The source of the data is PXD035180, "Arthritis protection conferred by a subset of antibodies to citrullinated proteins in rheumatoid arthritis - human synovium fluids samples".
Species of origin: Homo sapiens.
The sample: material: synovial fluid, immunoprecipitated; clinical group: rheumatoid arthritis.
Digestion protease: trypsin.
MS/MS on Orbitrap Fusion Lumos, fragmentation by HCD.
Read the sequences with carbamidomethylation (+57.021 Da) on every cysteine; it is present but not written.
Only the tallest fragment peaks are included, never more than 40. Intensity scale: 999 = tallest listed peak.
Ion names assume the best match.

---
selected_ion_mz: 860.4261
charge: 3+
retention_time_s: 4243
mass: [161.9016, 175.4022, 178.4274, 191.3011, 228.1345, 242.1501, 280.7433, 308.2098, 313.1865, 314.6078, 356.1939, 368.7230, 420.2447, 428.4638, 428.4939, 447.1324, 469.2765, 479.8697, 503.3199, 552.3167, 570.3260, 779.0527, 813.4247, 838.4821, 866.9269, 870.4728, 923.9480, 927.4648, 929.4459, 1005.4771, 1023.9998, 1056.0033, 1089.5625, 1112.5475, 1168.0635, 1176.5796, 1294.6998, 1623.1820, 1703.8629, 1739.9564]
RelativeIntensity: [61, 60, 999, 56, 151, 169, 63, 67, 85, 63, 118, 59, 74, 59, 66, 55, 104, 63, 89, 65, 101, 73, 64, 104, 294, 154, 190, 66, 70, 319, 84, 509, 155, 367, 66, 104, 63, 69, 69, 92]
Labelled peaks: 1056.0033 = y19^2+, 1112.5475 = y20^2+, 1005.4771 = y18^2+, 866.9269 = y16^2+, 923.9480 = y17^2+, 242.1501 = internal IQ, 1089.5625 = y10, 228.1345 = b2, 356.1939 = b3, 1176.5796 = y21^2+, 469.2765 = b4, 570.3260 = b5, 503.3199 = y5, 313.1865 = internal SKP, 1023.9998 = y19-64^2+, 927.4648 = b8-17, 1168.0635 = y21-17^2+, 552.3167 = b5-18
Proposed sequence: [Carbamyl]-AIQLTYNPDESSKPNM[Oxidation]IDAATLK (30%); something unlisted (70%)